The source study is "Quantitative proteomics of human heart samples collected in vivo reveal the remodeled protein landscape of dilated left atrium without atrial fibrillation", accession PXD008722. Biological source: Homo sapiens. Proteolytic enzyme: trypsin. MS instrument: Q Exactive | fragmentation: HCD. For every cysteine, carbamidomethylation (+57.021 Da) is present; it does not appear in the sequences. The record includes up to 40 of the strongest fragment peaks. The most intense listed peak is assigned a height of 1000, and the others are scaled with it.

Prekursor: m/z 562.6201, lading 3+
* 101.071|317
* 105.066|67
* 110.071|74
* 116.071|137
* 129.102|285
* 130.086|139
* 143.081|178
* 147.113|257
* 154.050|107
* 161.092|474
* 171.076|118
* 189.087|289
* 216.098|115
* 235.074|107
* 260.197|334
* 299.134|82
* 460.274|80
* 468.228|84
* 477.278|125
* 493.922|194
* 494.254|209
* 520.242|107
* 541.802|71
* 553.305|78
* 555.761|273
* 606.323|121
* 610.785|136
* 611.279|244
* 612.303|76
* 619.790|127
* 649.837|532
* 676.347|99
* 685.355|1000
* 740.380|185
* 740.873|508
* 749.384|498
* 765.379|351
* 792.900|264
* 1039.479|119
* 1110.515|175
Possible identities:
1. TSQASEEVRTHAEIK (confidence 99%)
Modified residues: none
Calculated mass: 1684.8380 Da
Precursor mass error: +0.3 ppm
Matched intensity: 68%
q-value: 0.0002
Protein match: Titin (TTN, Q8WZ42)
Labelled peaks:
101.071 imm(Q)
110.071 imm(H)
129.102 y1-H2O
130.086 y1-NH3
147.113 y1
161.092 a2
171.076 b2-H2O
189.087 b2
216.098 int. SQ
260.197 y2
299.134 b3-H2O
460.274 y4
477.278 y8(2+)
541.802 y9(2+)
606.323 y10(2+)
649.837 y11(2+)
676.347 y12-H2O(2+)
685.355 y12(2+)
740.380 y13-H2O(2+)
740.873 y13-NH3(2+)
749.384 y13(2+)
792.900 y14(2+)